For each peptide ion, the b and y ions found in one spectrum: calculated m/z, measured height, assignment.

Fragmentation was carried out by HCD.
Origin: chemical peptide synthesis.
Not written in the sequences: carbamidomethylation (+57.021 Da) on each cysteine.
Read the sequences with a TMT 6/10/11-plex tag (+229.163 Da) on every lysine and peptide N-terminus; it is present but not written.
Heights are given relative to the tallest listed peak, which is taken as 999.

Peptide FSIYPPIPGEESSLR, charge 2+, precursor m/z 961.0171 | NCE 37
```text
175.119  140 y1
288.203  30 y2
375.235  30 y3
377.239  270 b1
437.717  20 y8++
462.267  150 y4
464.271  679 b2
577.355  649 b3
591.310  220 y5
720.352  30 y6
740.418  659 b4
777.374  20 y7
837.471  40 b5
874.427  290 y8
987.511  30 y9
1047.608  80 b7
1084.563  200 y10
1181.616  999 y11
1330.724  10 b10
1344.679  280 y12
1457.763  70 y13
1544.796  170 y14
```

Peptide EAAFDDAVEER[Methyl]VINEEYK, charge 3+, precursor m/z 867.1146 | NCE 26
```text
359.213  90 b1
376.276  60 y1
430.250  60 b2
501.287  50 b3
539.339  100 y2
647.372  150 y8++
648.355  30 b4
668.382  60 y3
711.893  450 y9++
738.862  60 b11++
763.382  160 b5
776.414  40 y10++
844.938  20 b13++
861.467  999 y12++
878.409  220 b6
901.960  30 b14++
911.467  70 y5
918.981  260 y13++
949.446  40 b7
1024.551  40 y6
1031.002  140 b16++
1048.515  30 b8
1050.028  60 y15++
1085.547  70 y16++
1112.534  40 b17++
1121.065  120 y17++
1177.557  110 b9
1306.600  30 b10
```

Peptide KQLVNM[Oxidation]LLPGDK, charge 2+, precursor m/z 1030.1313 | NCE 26
```text
376.276  666 y1
587.428  111 b1
645.377  999 y4
707.946  111 b8++
715.487  37 b2
758.461  111 y5
828.571  37 b3
842.497  148 b11++
927.639  148 b4
1041.682  37 b5
1132.623  111 y8
1301.802  74 b7
1414.886  555 b8
1472.834  37 y11
1683.987  259 b11
```

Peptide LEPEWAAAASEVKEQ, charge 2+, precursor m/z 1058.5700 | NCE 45
```text
147.076  10 y1
343.254  999 b1
472.297  749 b2
569.350  60 b3
633.377  120 y3
698.392  250 b4
732.445  50 y4
861.488  20 y5
884.472  100 b5
948.520  30 y6
955.509  70 b6
1019.557  20 y7
1026.546  60 b7
1090.594  10 y8
1097.583  20 b8
1161.631  10 y9
1168.620  10 b9
```

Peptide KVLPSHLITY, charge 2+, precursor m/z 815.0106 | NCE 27
```text
283.129  20 y2
492.336  20 b5++
560.866  589 b6++
587.428  20 b1
617.408  999 b7++
646.356  20 y5
673.950  759 b8++
686.497  20 b2
724.474  260 b9++
799.581  100 b3
830.441  40 y7
983.665  30 b5
1120.724  20 b6
```

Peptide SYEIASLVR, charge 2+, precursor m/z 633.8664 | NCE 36
```text
175.119  999 y1
274.187  60 y2
317.202  260 b1
387.271  50 y3
474.303  40 y4
480.266  110 b2
545.341  130 y5
609.308  559 b3
658.425  300 y6
722.392  450 b4
787.467  140 y7
793.429  450 b5
880.461  799 b6
950.531  260 y8
993.545  230 b7
```

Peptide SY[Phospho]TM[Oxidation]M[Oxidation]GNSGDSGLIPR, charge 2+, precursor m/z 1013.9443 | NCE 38
```text
175.119  150 y1
272.172  699 y2
317.202  200 b1
385.256  140 y3
498.340  40 y4
555.361  130 y5
560.232  100 b2
642.393  999 y6
661.280  150 b3
757.420  40 y7
808.315  50 b4
814.442  110 y8
901.474  250 y9
1015.517  60 y10
1072.538  150 y11
```

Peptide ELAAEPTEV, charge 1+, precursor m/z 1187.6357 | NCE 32
```text
247.129  10 y2
348.177  10 y3
359.213  230 b1
445.229  90 y4
472.297  290 b2
543.334  470 b3
614.371  579 b4
743.414  999 b5
840.466  50 b6
941.514  40 b7
1070.557  70 b8
```

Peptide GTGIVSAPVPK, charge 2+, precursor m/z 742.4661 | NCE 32
```text
287.192  30 b1
376.276  40 y1
388.239  40 b2
445.261  80 b3
473.328  999 y2
558.345  240 b4
572.397  20 y3
657.413  220 b5
669.450  330 y4
740.487  90 y5
744.445  220 b6
815.482  330 b7
827.519  150 y6
912.535  60 b8
926.587  110 y7
1011.604  300 b9
1039.671  10 y8
1096.693  30 y9
1197.740  10 y10
```